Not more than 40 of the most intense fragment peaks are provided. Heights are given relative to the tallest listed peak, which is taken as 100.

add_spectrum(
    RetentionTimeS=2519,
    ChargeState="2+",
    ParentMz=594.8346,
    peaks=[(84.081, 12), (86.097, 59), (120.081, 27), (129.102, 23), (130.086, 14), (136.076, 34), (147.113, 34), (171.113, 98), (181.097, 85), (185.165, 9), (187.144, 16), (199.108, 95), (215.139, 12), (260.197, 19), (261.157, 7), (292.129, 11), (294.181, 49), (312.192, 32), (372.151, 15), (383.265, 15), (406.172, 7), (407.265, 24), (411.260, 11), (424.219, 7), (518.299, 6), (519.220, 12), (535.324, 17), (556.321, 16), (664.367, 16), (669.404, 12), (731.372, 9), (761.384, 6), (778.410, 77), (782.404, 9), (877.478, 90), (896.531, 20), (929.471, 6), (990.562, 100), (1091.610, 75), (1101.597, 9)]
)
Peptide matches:
1. PTLVNEQFLK [0.99]
Chemical formula: C55H89N13O16 | Calculated mass: 1187.6550 Da | Intensity explained: 88% | Bonds covered: 9 of 9 | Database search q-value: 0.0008 | Cleavage: one end was not made by the enzyme | Order not fixed by the main ion series: none
Peaks accounted for:
84.081	K-17 immonium
86.097	L/I immonium
120.081	F immonium
129.102	y1-18
130.086	y1-17
147.113	y1
171.113	a2
181.097	b2-18
187.144	int TL-28
199.108	b2
215.139	int TL
260.197	y2
294.181	b3-18
312.192	b3
372.151	int NEQ
383.265	a4
407.265	y3
411.260	b4
518.299	y4-17
519.220	int NEQF
535.324	y4
664.367	y5
761.384	y6-17
778.410	y6
782.404	b7
877.478	y7
929.471	b8
990.562	y8
1091.610	y9

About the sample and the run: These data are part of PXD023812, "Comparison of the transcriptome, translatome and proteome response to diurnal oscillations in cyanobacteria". Sample source (organism): Synechocystis sp. PCC 6803 substr. GT-I. Experimental condition: strain: PCC 6803 substrain GT-I; material: cells; medium: BG-11; setting: turbidostat photobioreactor, artificial day-night light regime, 7% CO2. Digestion enzyme: trypsin. Fragment spectra were generated by HCD and measured on Q Exactive HF.